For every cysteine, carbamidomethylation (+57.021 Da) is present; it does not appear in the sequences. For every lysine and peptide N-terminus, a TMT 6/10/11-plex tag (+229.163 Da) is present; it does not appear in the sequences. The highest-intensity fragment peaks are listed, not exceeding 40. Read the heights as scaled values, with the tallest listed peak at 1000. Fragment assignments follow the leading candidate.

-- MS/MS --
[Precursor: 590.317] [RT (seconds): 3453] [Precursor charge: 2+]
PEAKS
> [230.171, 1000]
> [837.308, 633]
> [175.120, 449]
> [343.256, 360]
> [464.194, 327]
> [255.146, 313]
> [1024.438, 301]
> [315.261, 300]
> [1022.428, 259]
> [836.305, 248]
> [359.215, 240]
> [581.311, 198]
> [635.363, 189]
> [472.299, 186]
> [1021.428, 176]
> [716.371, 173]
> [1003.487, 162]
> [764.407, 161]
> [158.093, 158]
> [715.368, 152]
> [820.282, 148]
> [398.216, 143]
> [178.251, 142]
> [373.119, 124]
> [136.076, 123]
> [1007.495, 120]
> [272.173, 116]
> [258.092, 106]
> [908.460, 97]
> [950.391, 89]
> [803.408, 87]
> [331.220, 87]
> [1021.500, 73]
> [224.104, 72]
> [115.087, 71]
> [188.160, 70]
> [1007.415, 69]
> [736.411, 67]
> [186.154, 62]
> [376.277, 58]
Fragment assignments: no ion series assigned
Candidates: unidentified
Precursor neutral mass: 1178.619 Da

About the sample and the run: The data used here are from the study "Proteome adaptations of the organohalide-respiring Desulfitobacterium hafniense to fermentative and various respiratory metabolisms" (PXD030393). Organism: Desulfitobacterium hafniense DCB-2. Sample conditions: strain: DCB-2; material: cells; extract: OFF-Gel peptide fraction; fraction: 02. The enzyme used for digestion was trypsin. Setup: Orbitrap Fusion Lumos, HCD.